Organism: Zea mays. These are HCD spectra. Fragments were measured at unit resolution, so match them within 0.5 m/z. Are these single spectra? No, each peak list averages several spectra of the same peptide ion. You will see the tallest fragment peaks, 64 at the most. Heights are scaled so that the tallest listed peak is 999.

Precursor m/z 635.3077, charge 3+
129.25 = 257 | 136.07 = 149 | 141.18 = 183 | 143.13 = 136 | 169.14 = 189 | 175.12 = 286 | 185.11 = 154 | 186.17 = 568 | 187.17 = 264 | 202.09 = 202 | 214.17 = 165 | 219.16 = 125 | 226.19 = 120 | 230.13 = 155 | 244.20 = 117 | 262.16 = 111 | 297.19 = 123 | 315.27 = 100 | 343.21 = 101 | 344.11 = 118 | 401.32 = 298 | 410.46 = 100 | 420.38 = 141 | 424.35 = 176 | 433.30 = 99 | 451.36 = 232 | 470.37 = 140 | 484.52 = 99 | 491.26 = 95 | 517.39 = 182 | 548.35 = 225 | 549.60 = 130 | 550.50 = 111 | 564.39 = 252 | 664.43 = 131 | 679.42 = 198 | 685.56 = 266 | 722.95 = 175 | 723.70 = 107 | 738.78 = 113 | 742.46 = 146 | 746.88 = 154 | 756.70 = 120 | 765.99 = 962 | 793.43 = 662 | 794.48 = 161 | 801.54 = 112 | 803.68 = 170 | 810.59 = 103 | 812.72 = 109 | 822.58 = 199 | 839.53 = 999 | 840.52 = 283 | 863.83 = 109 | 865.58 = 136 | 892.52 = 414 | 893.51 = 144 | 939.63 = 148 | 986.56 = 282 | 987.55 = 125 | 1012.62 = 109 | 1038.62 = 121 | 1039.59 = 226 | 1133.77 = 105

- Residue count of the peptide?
  16 amino acid residues.

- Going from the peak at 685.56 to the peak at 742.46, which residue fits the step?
  Here the gap is 56.90, a match for glycine (G) with its residue mass of 57.02.

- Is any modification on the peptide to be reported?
  No modifications to list.

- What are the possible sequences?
  NVTINDNFFPGHFPER - 99%

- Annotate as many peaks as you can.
  175.12 is y1 | 186.17 is a2 | 214.17 is b2 | 297.19 is b3-H2O | 315.27 is b3 | 343.21 is y5++ | 401.32 is y3 | 420.38 is y7++ | 548.35 is y4 | 685.56 is y5 | 742.46 is y6 | 839.53 is y7 | 840.52 is y7 iso1 | 865.58 is b15++ | 986.56 is y8 | 987.55 is y8 iso1 | 1133.77 is y9

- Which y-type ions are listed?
  y1, y3, y4, y5, y6, y7, y8 and y9.

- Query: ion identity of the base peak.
  That peak, m/z 839.53, is y7: the last 7 residues (PGHFPER), charge 1+.

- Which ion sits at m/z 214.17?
  The m/z 214.17 peak is b2, meaning the first 2 residues (NV), charge 1+.

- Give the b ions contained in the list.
  b2, b3 and b15.